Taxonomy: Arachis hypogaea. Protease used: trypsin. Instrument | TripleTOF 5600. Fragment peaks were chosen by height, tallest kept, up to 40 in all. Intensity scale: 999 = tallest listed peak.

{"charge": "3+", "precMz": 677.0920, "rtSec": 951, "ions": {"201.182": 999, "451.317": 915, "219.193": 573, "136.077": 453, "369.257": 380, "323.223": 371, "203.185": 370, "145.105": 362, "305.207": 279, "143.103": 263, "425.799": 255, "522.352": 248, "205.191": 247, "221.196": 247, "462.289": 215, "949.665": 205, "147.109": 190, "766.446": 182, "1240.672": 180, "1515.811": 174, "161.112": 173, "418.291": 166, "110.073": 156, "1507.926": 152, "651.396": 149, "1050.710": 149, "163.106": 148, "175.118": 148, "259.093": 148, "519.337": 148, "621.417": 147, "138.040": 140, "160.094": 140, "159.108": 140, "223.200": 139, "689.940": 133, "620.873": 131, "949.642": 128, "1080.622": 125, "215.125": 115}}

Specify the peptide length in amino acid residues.
The peptide has 10 residues.

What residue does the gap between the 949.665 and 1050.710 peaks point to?
A residue mass of 101.048, that of threonine (T), matches the observed gap of 101.045.

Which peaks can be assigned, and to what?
{"b1^2+": 369.257, "b2^2+": 425.799, "y1": 451.317, "y2": 522.352, "y3": 651.396, "b7^2+": 689.940, "b3": 949.665, "b4": 1050.710, "y7": 1080.622, "b8": 1507.926}

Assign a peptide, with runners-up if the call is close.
{"[iTRAQ8plex]-K[iTRAQ8plex]IVTTLNEAK[iTRAQ8plex]": 0.99}

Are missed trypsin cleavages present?
1, C-terminal to K1.